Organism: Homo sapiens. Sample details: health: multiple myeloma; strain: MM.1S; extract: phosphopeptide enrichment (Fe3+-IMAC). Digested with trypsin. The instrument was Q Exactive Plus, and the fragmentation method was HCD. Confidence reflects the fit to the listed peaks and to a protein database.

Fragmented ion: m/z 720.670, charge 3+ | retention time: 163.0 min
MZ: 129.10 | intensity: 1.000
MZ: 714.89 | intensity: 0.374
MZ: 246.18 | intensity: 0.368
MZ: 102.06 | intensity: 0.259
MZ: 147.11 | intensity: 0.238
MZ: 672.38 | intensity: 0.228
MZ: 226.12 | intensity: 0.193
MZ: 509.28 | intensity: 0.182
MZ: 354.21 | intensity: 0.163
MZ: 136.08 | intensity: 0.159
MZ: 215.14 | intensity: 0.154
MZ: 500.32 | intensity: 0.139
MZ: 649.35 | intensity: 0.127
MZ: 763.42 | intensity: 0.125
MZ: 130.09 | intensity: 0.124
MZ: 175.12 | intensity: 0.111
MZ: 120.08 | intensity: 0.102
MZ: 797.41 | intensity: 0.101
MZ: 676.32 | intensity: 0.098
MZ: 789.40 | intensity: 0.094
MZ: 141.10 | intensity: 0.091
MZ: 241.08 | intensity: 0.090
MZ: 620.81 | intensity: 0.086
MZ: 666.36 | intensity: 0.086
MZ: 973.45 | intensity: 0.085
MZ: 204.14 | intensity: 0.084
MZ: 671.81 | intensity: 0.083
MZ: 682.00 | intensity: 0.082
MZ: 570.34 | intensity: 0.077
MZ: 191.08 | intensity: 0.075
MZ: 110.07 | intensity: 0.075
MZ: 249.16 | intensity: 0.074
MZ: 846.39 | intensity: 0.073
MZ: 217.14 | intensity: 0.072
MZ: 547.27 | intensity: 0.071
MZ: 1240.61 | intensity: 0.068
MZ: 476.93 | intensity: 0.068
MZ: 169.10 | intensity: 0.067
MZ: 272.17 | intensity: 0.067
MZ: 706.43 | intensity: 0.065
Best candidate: ELKPQKS[Phospho]VVS[Phospho]DLEADDVK
Match confidence: 0.90
Formula: C86H148N22O38P2; Calculated monoisotopic mass: 2158.9800 Da; Bonds covered: 5 of 17; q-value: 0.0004; Species: Homo sapiens; Order taken from the database: E1-D11, A14-D16
What each peak is: 129.10 y1-H2O | 246.18 y2 | 102.06 a1 | 147.11 y1 | 354.21 int KPQ | 215.14 a2 | 130.09 y1-NH3 | 676.32 y6 | 789.40 y7 | 973.45 y9-H3PO4 | 846.39 y15-H3PO4 2+ | 547.27 y5